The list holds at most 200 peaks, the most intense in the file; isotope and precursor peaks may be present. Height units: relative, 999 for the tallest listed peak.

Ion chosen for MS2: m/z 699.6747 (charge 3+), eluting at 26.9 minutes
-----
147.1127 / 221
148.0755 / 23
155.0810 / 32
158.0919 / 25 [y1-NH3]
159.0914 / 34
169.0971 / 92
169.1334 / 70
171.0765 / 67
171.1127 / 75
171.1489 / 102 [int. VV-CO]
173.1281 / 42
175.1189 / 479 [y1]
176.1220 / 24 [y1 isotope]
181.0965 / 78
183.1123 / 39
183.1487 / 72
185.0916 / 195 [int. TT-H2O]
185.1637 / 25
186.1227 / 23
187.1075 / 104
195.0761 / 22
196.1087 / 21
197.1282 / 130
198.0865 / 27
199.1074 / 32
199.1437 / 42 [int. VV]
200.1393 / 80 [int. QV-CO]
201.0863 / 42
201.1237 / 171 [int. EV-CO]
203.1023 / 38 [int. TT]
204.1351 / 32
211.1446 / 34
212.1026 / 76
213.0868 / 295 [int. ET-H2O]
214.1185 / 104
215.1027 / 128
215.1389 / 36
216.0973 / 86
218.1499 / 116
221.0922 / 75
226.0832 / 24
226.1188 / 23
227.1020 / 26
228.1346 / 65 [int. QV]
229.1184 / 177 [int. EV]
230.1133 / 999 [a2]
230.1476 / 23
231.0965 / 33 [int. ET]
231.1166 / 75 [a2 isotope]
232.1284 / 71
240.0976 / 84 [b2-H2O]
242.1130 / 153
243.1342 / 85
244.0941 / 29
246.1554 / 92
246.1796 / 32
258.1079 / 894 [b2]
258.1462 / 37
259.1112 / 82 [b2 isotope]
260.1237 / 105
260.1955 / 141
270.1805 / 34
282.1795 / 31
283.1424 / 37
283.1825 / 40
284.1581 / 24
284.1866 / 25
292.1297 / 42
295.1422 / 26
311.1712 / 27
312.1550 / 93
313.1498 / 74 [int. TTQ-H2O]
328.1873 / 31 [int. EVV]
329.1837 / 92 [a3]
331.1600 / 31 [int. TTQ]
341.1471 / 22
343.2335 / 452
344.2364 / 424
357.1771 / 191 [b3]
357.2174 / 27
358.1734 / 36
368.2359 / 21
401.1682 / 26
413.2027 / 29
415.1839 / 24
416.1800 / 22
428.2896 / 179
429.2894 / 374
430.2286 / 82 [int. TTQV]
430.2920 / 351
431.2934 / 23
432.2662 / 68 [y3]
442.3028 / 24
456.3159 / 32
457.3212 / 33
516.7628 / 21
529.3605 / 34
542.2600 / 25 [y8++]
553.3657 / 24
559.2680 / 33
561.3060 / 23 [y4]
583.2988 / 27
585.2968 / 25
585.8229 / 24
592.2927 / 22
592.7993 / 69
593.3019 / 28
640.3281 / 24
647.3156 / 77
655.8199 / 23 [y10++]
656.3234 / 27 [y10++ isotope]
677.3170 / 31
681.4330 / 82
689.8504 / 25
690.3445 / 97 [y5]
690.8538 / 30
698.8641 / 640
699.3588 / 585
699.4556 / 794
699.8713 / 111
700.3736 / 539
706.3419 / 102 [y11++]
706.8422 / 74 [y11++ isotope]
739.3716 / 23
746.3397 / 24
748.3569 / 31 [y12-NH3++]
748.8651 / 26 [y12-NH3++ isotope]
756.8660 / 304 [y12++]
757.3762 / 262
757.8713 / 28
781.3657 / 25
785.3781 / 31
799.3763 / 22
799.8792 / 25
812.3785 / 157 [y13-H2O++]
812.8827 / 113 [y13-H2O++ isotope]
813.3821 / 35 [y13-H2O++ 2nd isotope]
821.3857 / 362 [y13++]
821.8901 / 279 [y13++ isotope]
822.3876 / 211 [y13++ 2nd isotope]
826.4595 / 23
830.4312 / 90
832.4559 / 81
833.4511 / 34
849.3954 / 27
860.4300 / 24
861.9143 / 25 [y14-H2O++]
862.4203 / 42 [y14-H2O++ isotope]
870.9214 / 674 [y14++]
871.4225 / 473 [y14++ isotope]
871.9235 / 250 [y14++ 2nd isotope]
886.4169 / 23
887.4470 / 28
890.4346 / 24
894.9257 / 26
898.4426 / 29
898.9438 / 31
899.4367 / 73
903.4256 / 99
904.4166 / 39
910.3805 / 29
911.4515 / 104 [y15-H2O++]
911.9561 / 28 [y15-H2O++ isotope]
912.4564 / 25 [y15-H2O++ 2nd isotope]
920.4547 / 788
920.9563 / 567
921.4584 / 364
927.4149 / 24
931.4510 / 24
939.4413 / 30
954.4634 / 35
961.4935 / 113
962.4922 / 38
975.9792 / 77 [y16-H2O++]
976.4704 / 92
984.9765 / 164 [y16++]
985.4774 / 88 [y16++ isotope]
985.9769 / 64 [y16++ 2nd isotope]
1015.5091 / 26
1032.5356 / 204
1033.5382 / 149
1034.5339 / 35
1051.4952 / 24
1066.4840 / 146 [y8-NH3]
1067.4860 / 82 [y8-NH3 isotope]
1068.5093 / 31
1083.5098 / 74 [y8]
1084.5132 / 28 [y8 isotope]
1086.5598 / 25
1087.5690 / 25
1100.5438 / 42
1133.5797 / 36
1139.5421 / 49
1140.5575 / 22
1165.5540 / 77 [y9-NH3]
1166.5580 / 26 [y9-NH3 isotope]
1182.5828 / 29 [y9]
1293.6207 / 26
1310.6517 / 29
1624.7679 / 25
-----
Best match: (+57.02)-AEVVETTQVYTEEETRR (0.80)

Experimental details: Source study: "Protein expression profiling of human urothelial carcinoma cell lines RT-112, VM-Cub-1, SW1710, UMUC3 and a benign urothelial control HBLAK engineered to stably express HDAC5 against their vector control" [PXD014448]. Taxon: Homo sapiens. Sample conditions: strain: HBLAK; material: cultured cells; genotype: empty vector control; health: benign urothelial; medium: CnT-Prime epithelial culture medium. Enzymatic digestion was performed using trypsin. Instrument used: Q Exactive. Fragmentation used: HCD.